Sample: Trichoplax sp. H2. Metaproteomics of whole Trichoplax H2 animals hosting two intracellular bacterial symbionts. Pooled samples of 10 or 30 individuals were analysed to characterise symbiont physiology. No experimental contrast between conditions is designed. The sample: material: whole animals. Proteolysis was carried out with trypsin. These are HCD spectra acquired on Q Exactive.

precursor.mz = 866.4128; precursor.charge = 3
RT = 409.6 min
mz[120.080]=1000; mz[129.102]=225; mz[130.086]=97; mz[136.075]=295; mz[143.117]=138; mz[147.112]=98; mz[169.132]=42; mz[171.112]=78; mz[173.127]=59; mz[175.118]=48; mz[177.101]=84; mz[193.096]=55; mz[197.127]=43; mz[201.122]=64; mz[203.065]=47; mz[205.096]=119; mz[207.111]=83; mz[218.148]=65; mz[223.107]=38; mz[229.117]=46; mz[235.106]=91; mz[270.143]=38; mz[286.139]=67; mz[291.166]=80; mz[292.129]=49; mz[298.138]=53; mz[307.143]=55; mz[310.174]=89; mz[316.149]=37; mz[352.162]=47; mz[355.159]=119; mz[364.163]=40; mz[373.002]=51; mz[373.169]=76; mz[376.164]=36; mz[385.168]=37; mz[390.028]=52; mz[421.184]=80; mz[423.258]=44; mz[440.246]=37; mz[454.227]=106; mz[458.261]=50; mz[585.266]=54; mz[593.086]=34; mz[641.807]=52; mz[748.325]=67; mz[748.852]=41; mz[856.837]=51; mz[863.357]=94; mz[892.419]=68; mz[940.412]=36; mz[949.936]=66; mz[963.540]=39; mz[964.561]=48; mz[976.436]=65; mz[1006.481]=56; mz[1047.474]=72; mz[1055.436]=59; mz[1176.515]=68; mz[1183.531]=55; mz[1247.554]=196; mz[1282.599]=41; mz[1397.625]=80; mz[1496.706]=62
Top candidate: FGFSFLDSSIVDVKDNQC(cam)DLYK (almost certain, 99%)
PTMs: carbamidomethylation on C18 | Calculated mass: 2596.2156 Da | Intensity explained: 61% | Bonds covered: 14 of 21 | Protein match: Flavin-containing monooxygenase (TRIADDRAFT_50681, B3S5B7) | Neutral mass: 2596.217 Da | Order not shown by the fragments: F1-G2, S4-F5, S8-I10, N16-D19
Labelled peaks:
mz[120.080]=1000 <imm(F)>; mz[129.102]=225 <y1-H2O>; mz[130.086]=97 <y1-NH3>; mz[136.075]=295 <imm(Y)>; mz[143.117]=138 <unassigned>; mz[147.112]=98 <y1>; mz[169.132]=42 <unassigned>; mz[171.112]=78 <unassigned>; mz[173.127]=59 <int. SI-CO>; mz[175.118]=48 <unassigned>; mz[177.101]=84 <a2>; mz[193.096]=55 <unassigned>; mz[197.127]=43 <unassigned>; mz[201.122]=64 <int. SI>; mz[203.065]=47 <int. DS>; mz[205.096]=119 <b2>; mz[207.111]=83 <int. FS-CO>; mz[218.148]=65 <unassigned>; mz[223.107]=38 <unassigned>; mz[229.117]=46 <int. LD>; mz[235.106]=91 <int. FS>; mz[270.143]=38 <unassigned>; mz[286.139]=67 <unassigned>; mz[291.166]=80 <unassigned>; mz[292.129]=49 <int. GFS>; mz[298.138]=53 <int. LDS-H2O>; mz[307.143]=55 <unassigned>; mz[310.174]=89 <y2>; mz[316.149]=37 <int. LDS>; mz[352.162]=47 <b3>; mz[355.159]=119 <unassigned>; mz[364.163]=40 <unassigned>; mz[373.002]=51 <unassigned>; mz[373.169]=76 <unassigned>; mz[376.164]=36 <unassigned>; mz[385.168]=37 <unassigned>; mz[390.028]=52 <unassigned>; mz[421.184]=80 <b4-H2O>; mz[423.258]=44 <y3>; mz[440.246]=37 <unassigned>; mz[454.227]=106 <unassigned>; mz[458.261]=50 <unassigned>; mz[585.266]=54 <unassigned>; mz[593.086]=34 <unassigned>; mz[641.807]=52 <y10^2>; mz[748.325]=67 <unassigned>; mz[748.852]=41 <y12^2>; mz[856.837]=51 <unassigned>; mz[863.357]=94 <unassigned>; mz[892.419]=68 <y15^2>; mz[940.412]=36 <y7>; mz[949.936]=66 <y16^2>; mz[963.540]=39 <unassigned>; mz[964.561]=48 <unassigned>; mz[976.436]=65 <unassigned>; mz[1006.481]=56 <y17^2>; mz[1047.474]=72 <unassigned>; mz[1055.436]=59 <y8>; mz[1176.515]=68 <unassigned>; mz[1183.531]=55 <y9>; mz[1247.554]=196 <unassigned>; mz[1282.599]=41 <y10>; mz[1397.625]=80 <y11>; mz[1496.706]=62 <y12>
Looks chimeric with: GLDSIAEAIDYMYSGK (2+, m/z 866.91): b2 = 171.112, b3 = 286.139, y3 = 291.166, b4 = 373.169, y4 = 454.227, y5 = 585.266, y6 = 748.325, y7 = 863.357, y8 = 976.436, y9 = 1047.474, y10 = 1176.515, y11 = 1247.554